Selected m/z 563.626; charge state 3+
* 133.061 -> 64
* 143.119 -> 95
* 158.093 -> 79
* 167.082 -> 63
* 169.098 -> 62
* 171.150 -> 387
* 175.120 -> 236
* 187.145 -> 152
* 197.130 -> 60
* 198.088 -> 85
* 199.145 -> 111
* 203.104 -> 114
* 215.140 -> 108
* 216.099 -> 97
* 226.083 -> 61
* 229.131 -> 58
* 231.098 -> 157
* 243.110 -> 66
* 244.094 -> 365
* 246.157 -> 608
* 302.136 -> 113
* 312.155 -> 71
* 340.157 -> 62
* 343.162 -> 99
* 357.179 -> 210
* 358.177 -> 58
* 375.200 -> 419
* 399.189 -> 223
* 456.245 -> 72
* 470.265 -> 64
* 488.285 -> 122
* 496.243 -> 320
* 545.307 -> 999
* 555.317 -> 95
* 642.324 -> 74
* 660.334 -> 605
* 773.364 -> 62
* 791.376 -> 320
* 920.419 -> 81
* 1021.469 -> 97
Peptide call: VVNQ[+0.9840]LLTEMDGLEAR
Estimated probability: 60%
Other possibilities: VVN[+0.9840]QLLTEMDGLEAR, 40%
Localization is not certain.
Species: Homo sapiens
Precursor neutral mass: 1687.856 Da
Fragment annotation under the best match: y5+ = 545.307, y2+ = 246.157, y6+ = 660.334, y3+ = 375.200, a2+ = 171.150, internal NQ[+0.9840] = 244.094, y7+ = 791.376, y1+ = 175.120, internal NQ[+0.9840]L = 357.179, internal TE = 231.098, internal LT-CO = 187.145, y4+ = 488.285, internal TE-CO = 203.104, b2+ = 199.145, internal LT = 215.140, internal VNQ[+0.9840] = 343.162, y9+ = 1021.469, internal NQ[+0.9840]-CO = 216.099, b5+ = 555.317, y8+ = 920.419, y1-NH3+ = 158.093, y6-H2O+ = 642.324, internal VNQ[+0.9840]L = 456.245, internal NQ[+0.9840]LL = 470.265, y7-H2O+ = 773.364, internal LT-H2O = 197.130, y3-NH3+ = 358.177, y2-NH3+ = 229.131

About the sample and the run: The sample was obtained from Homo sapiens. Protease: trypsin. Dissociation method: HCD.